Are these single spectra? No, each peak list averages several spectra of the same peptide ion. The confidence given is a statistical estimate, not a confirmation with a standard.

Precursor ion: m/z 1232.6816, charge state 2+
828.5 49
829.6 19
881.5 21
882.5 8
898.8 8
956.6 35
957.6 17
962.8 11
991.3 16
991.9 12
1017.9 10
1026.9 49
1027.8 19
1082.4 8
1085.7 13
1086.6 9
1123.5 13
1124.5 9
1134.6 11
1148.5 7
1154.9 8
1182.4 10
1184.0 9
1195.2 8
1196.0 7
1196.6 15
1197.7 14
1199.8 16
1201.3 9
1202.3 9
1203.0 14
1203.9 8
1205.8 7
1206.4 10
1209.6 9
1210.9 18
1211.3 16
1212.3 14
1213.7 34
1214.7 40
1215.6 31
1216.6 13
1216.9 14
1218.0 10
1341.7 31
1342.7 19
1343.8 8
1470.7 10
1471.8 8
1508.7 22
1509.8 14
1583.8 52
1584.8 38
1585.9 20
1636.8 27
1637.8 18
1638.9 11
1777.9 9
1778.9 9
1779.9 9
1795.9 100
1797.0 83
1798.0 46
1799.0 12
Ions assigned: y7 (828.5), y8 (956.6), y9 (1085.7), y10 (1213.7), y11 (1341.7), y12 (1470.7), y13 (1583.8), y15 (1795.9), y15^2 (898.8), y18^2 (1026.9), b9 (881.5), b11 (1123.5), b14 (1508.7), b15 (1636.8), y10-17 (1196.6), y15-18 (1777.9), y21-18^2 (1195.2), y7 13C (829.6), b9 13C (882.5), y8 13C (957.6), y9 13C (1086.6), b11 13C (1124.5), y10-17 13C (1197.7), y11 13C (1342.7), y12 13C (1471.8), b14 13C (1509.8), y13 13C (1584.8), b15 13C (1637.8), y15 13C (1797.0)
Proposed peptide: GLLEAGKPDLEKQEKPVAWLSR
ID confidence: high
PTMs: none | Formula: C111H182N30O33 | Monoisotopic mass: 2463.3486 Da | Matched intensity: 61% | Source protein: Antigen-presenting glycoprotein CD1d (Cd1d, Q63493) | Location: 191-212 | Species: Rattus norvegicus | Order taken from the database: G1-E4, A5-K7, P8-D9, P16-R22

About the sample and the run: The sample originates from Rattus norvegicus. Fragmentation by CID. The fragment scans are low resolution (about ±0.5 m/z).